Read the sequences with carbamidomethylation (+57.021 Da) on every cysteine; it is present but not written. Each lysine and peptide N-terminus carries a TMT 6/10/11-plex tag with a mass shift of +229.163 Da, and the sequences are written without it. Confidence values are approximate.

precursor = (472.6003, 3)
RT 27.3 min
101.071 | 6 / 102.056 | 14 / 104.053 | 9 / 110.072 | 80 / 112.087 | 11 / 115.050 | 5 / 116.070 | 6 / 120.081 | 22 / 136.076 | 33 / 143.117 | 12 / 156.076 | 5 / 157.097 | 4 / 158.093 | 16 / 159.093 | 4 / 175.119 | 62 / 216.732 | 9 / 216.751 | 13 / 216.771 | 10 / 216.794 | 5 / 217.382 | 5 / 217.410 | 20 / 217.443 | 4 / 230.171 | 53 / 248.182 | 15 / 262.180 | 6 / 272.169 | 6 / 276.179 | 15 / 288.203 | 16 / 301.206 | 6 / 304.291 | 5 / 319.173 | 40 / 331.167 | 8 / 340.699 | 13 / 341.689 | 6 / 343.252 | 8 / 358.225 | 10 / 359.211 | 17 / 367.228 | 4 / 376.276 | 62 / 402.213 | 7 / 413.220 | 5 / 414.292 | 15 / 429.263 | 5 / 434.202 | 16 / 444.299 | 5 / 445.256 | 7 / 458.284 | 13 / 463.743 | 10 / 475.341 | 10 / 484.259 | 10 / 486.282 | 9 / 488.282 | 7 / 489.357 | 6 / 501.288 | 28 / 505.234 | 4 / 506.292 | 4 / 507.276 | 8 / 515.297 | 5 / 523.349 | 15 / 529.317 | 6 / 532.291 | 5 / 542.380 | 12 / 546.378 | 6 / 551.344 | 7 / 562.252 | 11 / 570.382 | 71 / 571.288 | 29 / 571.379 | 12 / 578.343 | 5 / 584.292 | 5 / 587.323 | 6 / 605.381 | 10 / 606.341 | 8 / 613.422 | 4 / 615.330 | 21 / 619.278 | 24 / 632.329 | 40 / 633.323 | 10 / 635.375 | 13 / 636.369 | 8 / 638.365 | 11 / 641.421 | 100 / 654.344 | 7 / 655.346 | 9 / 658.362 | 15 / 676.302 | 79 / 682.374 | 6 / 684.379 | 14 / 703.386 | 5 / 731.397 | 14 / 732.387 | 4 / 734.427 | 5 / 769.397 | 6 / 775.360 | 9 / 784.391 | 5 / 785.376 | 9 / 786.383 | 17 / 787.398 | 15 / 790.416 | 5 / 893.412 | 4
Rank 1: ALGVAVGGGADGSR 99%
Elemental formula: C56[13C]4H103N18[15N]O20
Intensity explained: 35%
Bonds covered: 11 of 13
From protein: Syntaxin-18 (Stx18, Q68FW4)
Neutral mass: 1414.779 Da
Peaks accounted for: 112.087 -> immonium R-NH3 | 158.093 -> y1-NH3 | 175.119 -> y1 | 230.171 -> intact tag | 301.206 -> b1 | 319.173 -> y3 | 414.292 -> b2 | 434.202 -> y4 | 505.234 -> y5 | 562.252 -> y6 | 570.382 -> b4 | 613.422 -> a5 | 619.278 -> y7 | 641.421 -> b5 | 676.302 -> y8 | 775.360 -> y9

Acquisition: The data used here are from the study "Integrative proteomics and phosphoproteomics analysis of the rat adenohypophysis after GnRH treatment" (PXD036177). The sample was taken from Rattus norvegicus. Recorded for this sample: material: adenohypophysis; multiplexed conditions: negative control and GnRH (gonadorelin) treated. The digesting enzyme was trypsin. Measured on Q Exactive HF (HCD).